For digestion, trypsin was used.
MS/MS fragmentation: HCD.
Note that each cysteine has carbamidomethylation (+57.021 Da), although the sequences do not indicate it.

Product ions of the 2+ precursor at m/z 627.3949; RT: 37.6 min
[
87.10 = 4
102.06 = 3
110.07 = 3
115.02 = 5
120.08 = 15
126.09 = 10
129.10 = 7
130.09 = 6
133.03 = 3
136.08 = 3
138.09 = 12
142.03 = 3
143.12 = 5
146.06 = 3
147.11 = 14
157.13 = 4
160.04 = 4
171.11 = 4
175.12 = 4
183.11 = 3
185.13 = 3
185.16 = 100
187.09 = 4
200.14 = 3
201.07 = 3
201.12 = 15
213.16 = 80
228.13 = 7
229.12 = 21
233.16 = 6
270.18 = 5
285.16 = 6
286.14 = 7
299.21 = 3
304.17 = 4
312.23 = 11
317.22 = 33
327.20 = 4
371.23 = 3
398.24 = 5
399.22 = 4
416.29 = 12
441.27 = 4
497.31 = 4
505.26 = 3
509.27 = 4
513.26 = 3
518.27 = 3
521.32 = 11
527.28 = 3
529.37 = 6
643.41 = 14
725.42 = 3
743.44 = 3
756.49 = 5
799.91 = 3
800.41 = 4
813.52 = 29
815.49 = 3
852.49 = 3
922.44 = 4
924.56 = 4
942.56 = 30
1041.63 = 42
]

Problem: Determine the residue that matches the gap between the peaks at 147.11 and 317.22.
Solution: The match is lysine (K) with acetylation: gap 170.11, residue mass 170.11.

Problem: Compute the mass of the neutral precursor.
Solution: 1252.775 Da. Working: subtract the proton mass 1.00728 from the m/z, then multiply by 2.

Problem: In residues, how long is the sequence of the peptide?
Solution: Number of residues: 11.

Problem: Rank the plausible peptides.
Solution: VIVEGINLVK[Acetyl]K (90%)

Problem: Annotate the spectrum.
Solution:
102.06 immonium E
126.09 immonium K(ac)-NH3
129.10 y(1)-H2O
130.09 y(1)-NH3
143.12 immonium K(ac)
147.11 y(1)
171.11 internal GI
185.16 a(2)
200.14 internal IN-CO
201.12 internal VE-CO
213.16 b(2)
228.13 internal IN
229.12 internal VE
270.18 internal VK[Acetyl]
285.16 internal GIN
286.14 internal VEG
299.21 y(2)-H2O
312.23 b(3)
317.22 y(2)
327.20 internal NLV
398.24 internal GINL
399.22 internal IVEG
416.29 y(3)
441.27 b(4)
497.31 internal NLVK[Acetyl]
521.32 y(9)²⁺
529.37 y(4)
643.41 y(5)
725.42 b(7)
756.49 y(6)
813.52 y(7)
924.56 y(8)-H2O
942.56 y(8)
1041.63 y(9)

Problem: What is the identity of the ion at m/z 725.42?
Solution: The peak at m/z 725.42 is assigned to b(7), which represents the first 7 residues (VIVEGIN), charge 1+.

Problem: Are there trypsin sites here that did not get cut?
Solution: No, none.

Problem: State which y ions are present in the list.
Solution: y1, y2, y3, y4, y5, y6, y7, y8 and y9.

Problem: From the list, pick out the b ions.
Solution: b2, b3, b4 and b7.